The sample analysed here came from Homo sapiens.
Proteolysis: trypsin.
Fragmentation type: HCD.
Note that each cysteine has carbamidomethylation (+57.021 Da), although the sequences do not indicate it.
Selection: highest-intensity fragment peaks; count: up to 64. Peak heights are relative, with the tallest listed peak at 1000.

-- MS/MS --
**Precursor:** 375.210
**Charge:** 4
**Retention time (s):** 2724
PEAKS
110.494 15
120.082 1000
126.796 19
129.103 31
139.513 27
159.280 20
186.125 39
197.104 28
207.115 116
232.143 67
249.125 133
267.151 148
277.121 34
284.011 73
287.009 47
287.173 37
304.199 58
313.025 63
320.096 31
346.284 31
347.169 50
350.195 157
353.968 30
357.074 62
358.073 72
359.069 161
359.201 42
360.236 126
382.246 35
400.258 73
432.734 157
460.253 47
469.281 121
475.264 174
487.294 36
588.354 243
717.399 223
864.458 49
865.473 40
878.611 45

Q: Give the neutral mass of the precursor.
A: The m/z less the proton mass (1.00728), all multiplied by 4, is 1496.811 Da.

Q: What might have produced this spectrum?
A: KGTISFFEIDGRK (very high, 99%)

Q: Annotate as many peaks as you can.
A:
Imm-F	120.082
y(1)-H2O	129.103
b(2)	186.125
internal FE-CO	249.125
internal FE	277.121
b(3)	287.173
y(6)-H2O^2	350.195
y(6)^2	359.201
y(3)	360.236
b(4)-H2O	382.246
b(4)	400.258
y(7)^2	432.734
b(5)-H2O	469.281
y(4)	475.264
b(5)	487.294
y(5)	588.354
y(6)	717.399
y(7)	864.458

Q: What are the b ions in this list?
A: b2, b3, b4 and b5.

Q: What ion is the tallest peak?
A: The peak at m/z 120.082 comes from Imm-F, that is, the immonium ion of phenylalanine.

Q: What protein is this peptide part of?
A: Histone acetyltransferase KAT5 (KAT5, Q92993), residues 296 to 308.